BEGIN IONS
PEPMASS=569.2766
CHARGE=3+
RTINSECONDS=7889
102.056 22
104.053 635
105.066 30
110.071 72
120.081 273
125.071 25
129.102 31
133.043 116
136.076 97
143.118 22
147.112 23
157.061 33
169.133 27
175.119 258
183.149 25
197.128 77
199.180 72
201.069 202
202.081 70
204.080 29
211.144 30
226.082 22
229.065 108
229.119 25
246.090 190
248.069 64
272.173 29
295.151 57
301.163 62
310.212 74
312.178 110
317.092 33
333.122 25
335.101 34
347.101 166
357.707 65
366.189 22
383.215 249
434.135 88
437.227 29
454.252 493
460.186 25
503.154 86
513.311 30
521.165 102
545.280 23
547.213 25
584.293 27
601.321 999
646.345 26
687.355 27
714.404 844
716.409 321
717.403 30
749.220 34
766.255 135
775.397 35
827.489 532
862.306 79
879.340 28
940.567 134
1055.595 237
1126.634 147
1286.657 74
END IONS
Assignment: MNSSC(cam)ADILLFAAHR
Probability: 99%
Mods: carbamidomethylation on C5
Calculated mass: 1704.8076 Da
Mass error: +0.2 ppm
Cleavages seen: 13 of 14
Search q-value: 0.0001
Precursor neutral mass: 1704.808 Da
Peak annotations:
* 601.32 = y5
* 714.40 = y6
* 104.05 = Imm-M
* 827.49 = y7
* 454.25 = y4
* 120.08 = Imm-F
* 175.12 = y1
* 383.22 = y3
* 1055.60 = y9
* 246.09 = b2
* 347.10 = internal C(cam)AD
* 1126.63 = y10
* 766.26 = b7
* 940.57 = y8
* 133.04 = Imm-C(cam)
* 312.18 = y2
* 229.07 = b2-NH3
* 434.14 = internal SC(cam)AD
* 862.31 = b8-NH3
* 1286.66 = y11
* 110.07 = Imm-H
* 202.08 = internal NS
* 357.71 = y6^2
* 248.07 = internal SC(cam)
* 301.16 = y5^2
* 295.15 = y2-NH3
* 335.10 = internal SSC(cam)
* 749.22 = b7-NH3
* 317.09 = internal SSC(cam)-H2O
* 437.23 = y4-NH3
* 879.34 = b8
* 584.29 = y5-NH3
* 687.36 = y12^2
* 229.12 = internal DI
* 460.19 = internal C(cam)ADI
* 333.12 = b3
* 366.19 = y3-NH3

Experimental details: Proteolysis: trypsin. Acquired on Q Exactive.